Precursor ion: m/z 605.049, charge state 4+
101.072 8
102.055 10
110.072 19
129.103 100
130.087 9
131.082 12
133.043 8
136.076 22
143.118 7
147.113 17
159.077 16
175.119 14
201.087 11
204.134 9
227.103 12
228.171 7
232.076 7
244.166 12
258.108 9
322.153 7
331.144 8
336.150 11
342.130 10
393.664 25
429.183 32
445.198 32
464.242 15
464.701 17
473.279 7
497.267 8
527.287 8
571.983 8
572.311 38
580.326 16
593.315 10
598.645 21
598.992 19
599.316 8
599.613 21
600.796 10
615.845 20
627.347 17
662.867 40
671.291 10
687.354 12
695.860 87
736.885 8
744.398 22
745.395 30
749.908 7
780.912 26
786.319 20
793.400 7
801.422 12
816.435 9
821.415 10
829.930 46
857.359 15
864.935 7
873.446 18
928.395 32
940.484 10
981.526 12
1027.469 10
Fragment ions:
y1: 147.113
y2: 204.134
y9^2: 473.279
y11^2: 580.326
y12^2: 615.845
y13^2: 695.860
y13^3: 464.242
y14^2: 745.395
y14^3: 497.267
y15^2: 780.912
y16^2: 816.435
b4: 445.198
b6: 671.291
b6^2: 336.150
b7: 786.319
b7^2: 393.664
b8: 857.359
b8^2: 429.183
b9: 928.395
b9^2: 464.701
b10: 1027.469
y1-H2O: 129.103
y1-NH3: 130.087
y14-NH3^2: 736.885
y17-H2O^2: 864.935
p-NH3^4: 600.796
int. PE: 227.103
int. C[Carbamidomethyl]A: 232.076
int. DAA: 258.108
int. AVC[Carbamidomethyl]: 331.144
int. PED: 342.130
immonium E: 102.055
immonium C(cam): 133.043
Proposed peptide: ARGC[Carbamidomethyl]PEDAAVC[Carbamidomethyl]AVDKNGSKNLGK
ID confidence: firm
Next best: nothing close
Mods: carbamidomethylation on C4 and carbamidomethylation on C11
Formula: C97H165N33O35S2
Share of listed intensity explained: 57%
Bond coverage: 11 of 22
Protein: Cation-independent mannose-6-phosphate receptor (IGF2R, P11717)
Protein positions: 528-550
Protein's organism: Homo sapiens
Observed mass: 2416.167 Da
Order not shown by the fragments: A1-C4, P5-E6, V13-D14, K15-L21

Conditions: Source organism: Homo sapiens. Recorded for this sample: strain: K562; material: nuclear fraction; extract: total protein; method: nanoLC-MS/MS Q Exactive Plus, data-dependent. Digestion enzyme: trypsin. The spectra were recorded with HCD fragmentation.